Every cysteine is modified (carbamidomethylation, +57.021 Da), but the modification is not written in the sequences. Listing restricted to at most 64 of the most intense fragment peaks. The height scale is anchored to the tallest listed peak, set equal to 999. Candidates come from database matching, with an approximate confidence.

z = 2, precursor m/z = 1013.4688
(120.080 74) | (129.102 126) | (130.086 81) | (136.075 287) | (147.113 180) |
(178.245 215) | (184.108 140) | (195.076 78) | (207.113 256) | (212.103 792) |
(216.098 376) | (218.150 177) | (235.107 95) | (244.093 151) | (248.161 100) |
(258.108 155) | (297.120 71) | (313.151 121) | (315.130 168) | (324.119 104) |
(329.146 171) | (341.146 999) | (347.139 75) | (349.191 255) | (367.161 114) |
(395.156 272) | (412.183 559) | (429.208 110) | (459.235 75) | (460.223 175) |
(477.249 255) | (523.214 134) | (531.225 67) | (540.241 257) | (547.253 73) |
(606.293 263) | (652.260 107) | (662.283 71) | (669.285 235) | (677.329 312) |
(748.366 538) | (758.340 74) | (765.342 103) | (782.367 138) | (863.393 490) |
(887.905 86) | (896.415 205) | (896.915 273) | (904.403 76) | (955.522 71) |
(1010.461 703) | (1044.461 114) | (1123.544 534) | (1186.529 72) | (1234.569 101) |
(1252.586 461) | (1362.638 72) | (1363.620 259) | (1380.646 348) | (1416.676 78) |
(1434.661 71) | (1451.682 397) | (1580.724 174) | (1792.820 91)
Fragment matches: y1 +K 147.113 | y2 +A 218.150 | y3 +M 349.191 | y4 +Q 477.249 | y5 +E 606.293 | y6 +A 677.329 | y7 +A 748.366 | y8 +N(deam) 863.393 | y9 +F 1010.461 | y10 +L 1123.544 | y11 +E 1252.586 | y12 +Q 1380.646 | y13 +A 1451.682 | y14 +E 1580.724 | y16++ +PN 896.415 | b2 +AY 235.107 | y1-H2O 129.102 | y1-NH3 130.086 | y4-H2O 459.235 | y4-NH3 460.223 | y11-H2O 1234.569 | y12-H2O 1362.638 | y12-NH3 1363.620 | y13-NH3 1434.661 | y16-NH3++ 887.905 | a2 207.113 | PN-CO internal 184.108 | PN internal 212.103 | NE-CO internal 216.098 | NE internal 244.093 | QE internal 258.108 | NEA-H2O internal 297.120 | NEA internal 315.130 | EAQ internal 329.146 | PNE internal 341.146 | PNEA internal 412.183 | PNEAQ internal 540.241 | PNEAQE internal 669.285 | immonium F 120.080 | immonium Y 136.075 | y16++ isotope 896.915
Peptide: AYPNEAQELFN(deam)AAEQMAK (prob. 99%)
Formula: C88H132N22O31S; Theoretical neutral mass: 2024.9150 Da; Matched intensity: 82%; Stretches of unproven order: A1-Y2, P3-N4

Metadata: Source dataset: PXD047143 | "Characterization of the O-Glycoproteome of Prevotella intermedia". The biological material was derived from Prevotella intermedia ATCC 25611 = DSM 20706. Recorded for this sample: strain: ATCC 25611. Digestion was done with trypsin. The mass spectrometer was Orbitrap Fusion Lumos.